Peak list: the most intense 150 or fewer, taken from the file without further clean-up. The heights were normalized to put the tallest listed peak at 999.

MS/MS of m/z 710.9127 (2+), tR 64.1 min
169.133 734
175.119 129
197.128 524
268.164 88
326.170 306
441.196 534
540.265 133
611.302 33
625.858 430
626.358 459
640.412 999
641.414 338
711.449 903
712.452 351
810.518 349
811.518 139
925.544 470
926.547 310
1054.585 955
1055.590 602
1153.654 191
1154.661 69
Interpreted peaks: 640.412 = y6, 1054.585 = y10, 169.133 = int PV-CO, 1055.590 = y10 isotope, 441.196 = int PVED, 197.128 = int PV, 925.544 = y9, 626.358 = y12 2+ isotope, 625.858 = y12 2+, 810.518 = y8, 641.414 = y6 isotope, 926.547 = y9 isotope, 326.170 = int PVE, 1153.654 = y11, 811.518 = y8 isotope, 540.265 = int PVEDV, 175.119 = y1, 268.164 = b3, 1154.661 = y11 isotope, 611.302 = b6
Interpretation: GLPVEDVAPAALLR - very strong, 99%
Molecular formula: C64H109N17O19
Monoisotopic mass: 1419.8086 Da
Precursor error: +1.6 ppm
Matched intensity: 86%
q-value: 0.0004

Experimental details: The sample: organism: Homo sapiens; material: dental calculus (ancient). The proteins were cleaved with trypsin. The peptides were measured on Q Exactive HF.